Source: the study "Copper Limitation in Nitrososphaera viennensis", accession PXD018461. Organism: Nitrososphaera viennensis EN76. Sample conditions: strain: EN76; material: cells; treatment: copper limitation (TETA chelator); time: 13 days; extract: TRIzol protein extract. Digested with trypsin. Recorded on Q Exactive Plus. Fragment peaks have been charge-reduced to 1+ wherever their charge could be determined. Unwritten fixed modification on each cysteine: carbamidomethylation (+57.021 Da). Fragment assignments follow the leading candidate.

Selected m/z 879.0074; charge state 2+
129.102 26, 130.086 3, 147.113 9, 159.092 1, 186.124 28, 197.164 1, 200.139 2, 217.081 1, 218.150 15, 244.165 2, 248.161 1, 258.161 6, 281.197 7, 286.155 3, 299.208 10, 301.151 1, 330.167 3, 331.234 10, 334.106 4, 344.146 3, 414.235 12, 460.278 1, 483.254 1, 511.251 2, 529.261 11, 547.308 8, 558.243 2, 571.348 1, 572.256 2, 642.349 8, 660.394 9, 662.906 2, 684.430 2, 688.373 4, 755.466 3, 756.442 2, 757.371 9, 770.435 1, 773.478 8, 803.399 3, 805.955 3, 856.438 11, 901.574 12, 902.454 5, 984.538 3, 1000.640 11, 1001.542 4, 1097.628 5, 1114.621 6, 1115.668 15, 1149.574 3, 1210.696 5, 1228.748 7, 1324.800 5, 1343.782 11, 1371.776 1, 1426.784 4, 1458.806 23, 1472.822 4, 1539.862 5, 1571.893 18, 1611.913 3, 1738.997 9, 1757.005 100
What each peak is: 147.113 (y1 +K), 218.150 (y2 +A), 331.234 (y3 +L), 460.278 (y4 +E), 547.308 (y5 +S), 660.394 (y6 +L), 773.478 (y7 +I), 901.574 (y8 +K), 1000.640 (y9 +V), 1115.668 (y10 +D), 1228.748 (y11 +L), 1343.782 (y12 +D), 1458.806 (y13 +D), 1571.893 (y14 +I), 186.124 (b2 +GK), 299.208 (b3 +I), 414.235 (b4 +D), 529.261 (b5 +D), 642.349 (b6 +L), 757.371 (b7 +D), 856.438 (b8 +V), 984.538 (b9 +K), 1097.628 (b10 +I), 1210.696 (b11 +L), 1426.784 (b13 +SE), 1539.862 (b14 +L), 770.435 (b14++), 805.955 (b15++ +A), 129.102 (y1-H2O), 130.086 (y1-NH3), 200.139 (y2-H2O), 755.466 (y7-H2O), 281.197 (b3-H2O), 511.251 (b5-H2O), 1757.005 (prec), 217.081 (int SE), 330.167 (int LSE), 344.146 (int IDD)
Proposed sequence: GKIDDLDVKILSELAK
Certainty: almost certain, 99%
Modified residues: none; Molecular formula: C78H137N19O26; Precursor error: +1.2 ppm; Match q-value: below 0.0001; Species: Nitrososphaera viennensis; Order not shown by the fragments: G1-K2